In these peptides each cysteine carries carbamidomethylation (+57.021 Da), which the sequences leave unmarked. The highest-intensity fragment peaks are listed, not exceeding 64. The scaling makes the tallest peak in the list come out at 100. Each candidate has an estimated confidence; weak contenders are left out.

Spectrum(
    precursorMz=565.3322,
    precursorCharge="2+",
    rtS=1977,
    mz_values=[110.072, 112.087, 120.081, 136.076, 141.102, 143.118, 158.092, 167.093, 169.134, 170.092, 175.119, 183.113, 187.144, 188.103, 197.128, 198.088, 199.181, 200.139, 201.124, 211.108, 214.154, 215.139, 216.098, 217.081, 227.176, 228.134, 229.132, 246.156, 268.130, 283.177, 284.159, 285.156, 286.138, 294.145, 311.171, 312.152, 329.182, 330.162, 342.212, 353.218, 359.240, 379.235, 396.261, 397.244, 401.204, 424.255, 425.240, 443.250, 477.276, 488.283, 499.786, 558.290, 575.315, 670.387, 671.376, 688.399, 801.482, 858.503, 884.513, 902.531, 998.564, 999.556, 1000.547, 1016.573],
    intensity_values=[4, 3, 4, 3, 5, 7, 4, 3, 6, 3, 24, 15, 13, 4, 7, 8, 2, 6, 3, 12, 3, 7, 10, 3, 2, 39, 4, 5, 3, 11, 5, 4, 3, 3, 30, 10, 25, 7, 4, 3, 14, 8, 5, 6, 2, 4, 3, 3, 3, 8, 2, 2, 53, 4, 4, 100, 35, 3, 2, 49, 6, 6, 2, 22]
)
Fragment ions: {"imm. R-NH3": 112.087, "y1-NH3": 158.092, "y1": 175.119, "internal-LS-H2O": 183.113, "internal-TI-CO": 187.144, "internal-NT-CO": 188.103, "internal-TI-H2O": 197.128, "internal-NT-H2O": 198.088, "internal-IL-CO": 199.181, "a2": 200.139, "internal-LS": 201.124, "b2-NH3": 211.108, "internal-TI": 215.139, "internal-NT": 216.098, "internal-SE": 217.081, "internal-IL": 227.176, "b2": 228.134, "y2-NH3": 229.132, "y2": 246.156, "b3-H2O": 311.171, "b3-NH3": 312.152, "b3": 329.182, "y3-NH3": 342.212, "y3": 359.240, "internal-SELA": 401.204, "b4-H2O": 424.255, "b4-NH3": 425.240, "internal-ILSE": 443.250, "y4": 488.283, "y9-H2O++": 499.786, "y5-NH3": 558.290, "y5": 575.315, "y6-H2O": 670.387, "y6-NH3": 671.376, "y6": 688.399, "y7": 801.482, "b8": 884.513, "y8": 902.531, "y9-H2O": 998.564, "y9-NH3": 999.556, "y9": 1016.573}
Ranked matches: {"INTILSELAR": "firm"}
Formula: C49H88N14O16 | Error: -0.4 ppm | Explained intensity: 84% | Source protein: Large ribosomal subunit protein uL29 (rpmC, A0A177NZD1) | Measured neutral mass: 1128.650 Da

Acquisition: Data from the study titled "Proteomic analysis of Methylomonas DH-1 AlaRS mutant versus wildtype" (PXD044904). Taxon: Methylomonas sp. Sample details: strain: DH-1; material: cells; medium: nitrate mineral salts medium with 20% methane. Proteins were subjected to digestion with trypsin. Instrument: Q Exactive Plus; fragmentation: HCD.